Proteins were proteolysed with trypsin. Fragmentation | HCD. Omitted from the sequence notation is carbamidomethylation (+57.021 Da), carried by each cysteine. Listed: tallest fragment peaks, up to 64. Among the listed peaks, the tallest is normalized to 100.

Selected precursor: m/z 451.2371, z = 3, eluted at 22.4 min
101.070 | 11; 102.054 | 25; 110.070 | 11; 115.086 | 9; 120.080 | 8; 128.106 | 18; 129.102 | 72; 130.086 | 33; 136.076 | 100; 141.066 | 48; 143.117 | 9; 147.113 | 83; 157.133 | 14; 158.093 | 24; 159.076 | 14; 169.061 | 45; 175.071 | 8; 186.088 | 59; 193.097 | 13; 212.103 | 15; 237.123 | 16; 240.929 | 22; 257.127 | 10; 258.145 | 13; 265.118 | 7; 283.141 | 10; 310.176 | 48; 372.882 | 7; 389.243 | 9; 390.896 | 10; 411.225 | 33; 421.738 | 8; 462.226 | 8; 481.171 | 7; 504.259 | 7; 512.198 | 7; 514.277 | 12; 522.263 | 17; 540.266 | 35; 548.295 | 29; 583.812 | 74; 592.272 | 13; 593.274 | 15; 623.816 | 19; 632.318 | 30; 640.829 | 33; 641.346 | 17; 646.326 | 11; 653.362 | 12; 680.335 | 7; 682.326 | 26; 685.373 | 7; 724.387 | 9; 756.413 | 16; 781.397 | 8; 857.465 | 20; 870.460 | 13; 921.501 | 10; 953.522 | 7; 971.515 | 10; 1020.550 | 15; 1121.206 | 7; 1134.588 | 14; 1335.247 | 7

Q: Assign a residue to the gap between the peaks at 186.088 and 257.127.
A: Spacing 71.039 -> alanine (A), residue mass 71.037.

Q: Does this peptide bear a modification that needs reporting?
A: Nope.

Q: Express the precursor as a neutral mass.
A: The value is 1350.689 Da, the product of (m/z − 1.00728) and 3.

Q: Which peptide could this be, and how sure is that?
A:
* ANAARSQLETYK | 99%

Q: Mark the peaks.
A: 101.070 -> immonium Q, 102.054 -> immonium E, 129.102 -> y1-H2O, 130.086 -> y1-NH3, 136.076 -> immonium Y, 147.113 -> y1, 158.093 -> a2, 169.061 -> b2-NH3, 186.088 -> b2, 237.123 -> int TY-CO, 257.127 -> b3, 265.118 -> int TY, 310.176 -> y2, 411.225 -> y3, 504.259 -> y8-NH3^2, 522.263 -> y4-H2O, 540.266 -> y4, 548.295 -> y9^2, 583.812 -> y10^2, 632.318 -> y11-NH3^2, 640.829 -> y11^2, 682.326 -> b7-NH3

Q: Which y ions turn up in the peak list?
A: y1, y2, y3, y4, y9, y10 and y11.